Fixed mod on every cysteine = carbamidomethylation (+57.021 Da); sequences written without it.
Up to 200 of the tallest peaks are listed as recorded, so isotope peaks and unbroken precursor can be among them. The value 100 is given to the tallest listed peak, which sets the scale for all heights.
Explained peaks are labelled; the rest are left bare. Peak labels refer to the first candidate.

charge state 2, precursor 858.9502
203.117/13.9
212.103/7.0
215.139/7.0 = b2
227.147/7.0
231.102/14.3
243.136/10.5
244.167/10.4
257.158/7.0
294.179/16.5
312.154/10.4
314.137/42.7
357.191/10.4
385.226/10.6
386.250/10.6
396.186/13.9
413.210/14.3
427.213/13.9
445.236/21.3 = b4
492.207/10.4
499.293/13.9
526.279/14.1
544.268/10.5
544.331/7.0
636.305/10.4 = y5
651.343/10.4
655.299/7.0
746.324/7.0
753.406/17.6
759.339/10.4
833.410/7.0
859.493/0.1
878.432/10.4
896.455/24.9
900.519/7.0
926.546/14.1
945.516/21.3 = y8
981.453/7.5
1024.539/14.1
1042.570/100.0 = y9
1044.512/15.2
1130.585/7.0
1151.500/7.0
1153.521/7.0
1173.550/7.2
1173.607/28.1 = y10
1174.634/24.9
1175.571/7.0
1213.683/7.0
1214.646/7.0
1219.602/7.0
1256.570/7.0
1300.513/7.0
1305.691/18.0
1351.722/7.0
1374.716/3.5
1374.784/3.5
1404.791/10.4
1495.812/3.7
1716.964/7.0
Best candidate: LTETVMPPVLCESLK
Posterior probability: 90%
Modifications: only the fixed ones; Chemical formula: C75H129N17O24S2; Calculated monoisotopic mass: 1715.8838 Da; Precursor mass error: +1.2 ppm; Matched intensity: 25%; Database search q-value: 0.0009; Taxon: Oncorhynchus mykiss; Residues the ladder does not order: L1-T2, E3-T4, P8-L10, C11-K15

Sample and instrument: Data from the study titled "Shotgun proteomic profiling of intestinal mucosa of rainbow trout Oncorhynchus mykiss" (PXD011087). The sample was sourced from Oncorhynchus mykiss. Sample details: material: posterior intestinal mucosa; treatment: Yersinia ruckeri biotype 1 (CSF007-82) bath exposure; time: 3 days post exposure; extract: FASP tryptic digest. The proteins underwent trypsin digestion. Instrument | TripleTOF 5600.